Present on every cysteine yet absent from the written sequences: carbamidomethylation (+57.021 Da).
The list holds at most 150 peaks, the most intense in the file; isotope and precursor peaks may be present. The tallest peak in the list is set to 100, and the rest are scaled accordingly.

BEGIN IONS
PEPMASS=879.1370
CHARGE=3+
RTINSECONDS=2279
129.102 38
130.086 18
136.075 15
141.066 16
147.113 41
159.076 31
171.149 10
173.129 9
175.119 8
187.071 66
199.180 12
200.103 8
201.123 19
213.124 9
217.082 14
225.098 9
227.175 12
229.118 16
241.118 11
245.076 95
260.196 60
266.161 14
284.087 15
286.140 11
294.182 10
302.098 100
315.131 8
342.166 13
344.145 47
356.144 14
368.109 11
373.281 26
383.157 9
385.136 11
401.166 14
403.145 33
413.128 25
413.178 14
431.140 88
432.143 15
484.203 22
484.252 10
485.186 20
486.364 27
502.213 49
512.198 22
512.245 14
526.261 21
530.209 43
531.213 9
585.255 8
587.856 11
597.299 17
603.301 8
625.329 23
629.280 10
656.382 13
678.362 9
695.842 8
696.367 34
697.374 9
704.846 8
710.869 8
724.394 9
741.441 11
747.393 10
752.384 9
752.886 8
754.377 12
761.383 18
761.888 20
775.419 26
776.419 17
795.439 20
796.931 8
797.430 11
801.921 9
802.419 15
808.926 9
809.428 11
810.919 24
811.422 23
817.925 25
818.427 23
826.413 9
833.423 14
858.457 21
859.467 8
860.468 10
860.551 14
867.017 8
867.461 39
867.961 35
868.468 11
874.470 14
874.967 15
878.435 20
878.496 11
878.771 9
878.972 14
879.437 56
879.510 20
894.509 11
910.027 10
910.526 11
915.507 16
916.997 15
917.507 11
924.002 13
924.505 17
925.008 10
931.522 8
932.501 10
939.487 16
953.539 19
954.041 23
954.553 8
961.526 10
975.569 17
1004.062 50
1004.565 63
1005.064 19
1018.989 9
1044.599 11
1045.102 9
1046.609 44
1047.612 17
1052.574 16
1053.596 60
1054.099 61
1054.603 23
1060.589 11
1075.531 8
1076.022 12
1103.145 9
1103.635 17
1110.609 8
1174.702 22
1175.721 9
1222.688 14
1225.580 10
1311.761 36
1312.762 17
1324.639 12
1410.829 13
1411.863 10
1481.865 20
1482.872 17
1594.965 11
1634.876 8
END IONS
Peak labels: 147.113 (y1 +K); 260.196 (y2 +I); 373.281 (y3 +I); 486.364 (y4 +L); 860.551 (y8); 975.569 (y9 +D); 1046.609 (y10 +A); 1174.702 (y11 +K); 587.856 (y11++); 1311.761 (y12 +H); 656.382 (y12++); 1410.829 (y13 +V); 1481.865 (y14 +A); 741.441 (y14++); 1594.965 (y15 +L); 910.027 (y17++ +SH); 953.539 (y18++ +S); 1004.062 (y19++ +T); 1053.596 (y20++ +V); 187.071 (b2 +GE); 302.098 (b3 +D); 431.140 (b4 +E); 530.209 (b5 +V); 629.280 (b6 +V); 1324.639 (b13); 129.102 (y1-H2O); 130.086 (y1-NH3); 1044.599 (y20-H2O++); 284.087 (b3-H2O); 413.128 (b4-H2O); 512.198 (b5-H2O); 159.076 (a2); 403.145 (a4); 502.213 (a5); 173.129 (internal VT-CO); 199.180 (internal IL-CO); 201.123 (internal VT); 217.082 (internal ED-CO); 225.098 (internal SH); 227.175 (internal IL); 229.118 (internal EV); 245.076 (internal ED); 266.161 (internal HK); 344.145 (internal DEV); 413.178 (internal TSSH); 432.143 (b4 iso1); 531.213 (b5 iso1); 910.526 (y17++ iso1); 954.041 (y18++ iso1); 1004.565 (y19++ iso1); 1005.064 (y19++ iso2); 1045.102 (y20-H2O++ iso1); 1047.612 (y10 iso1); 1054.099 (y20++ iso1); 1054.603 (y20++ iso2); 1312.762 (y12 iso1); 1482.872 (y14 iso1)
Match: GEDEVVTSSHLAVHKADSSSILIIK, 99%
Monoisotopic mass: 2634.3865 Da | From protein: Titin (TTN, Q8WZ42) | Order not shown by the fragments: G1-E2, S9-H10, S18-I21

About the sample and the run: The sample material stems from Homo sapiens. Experimental condition: clinical group: histologically normal; time: fetal; material: heart; extract: basic reversed-phase peptide fractionation; method: basic reversed-phase fractionation, LTQ Orbitrap Elite; fraction: 06. The protein sample was treated with trypsin for digestion. Fragmentation by HCD.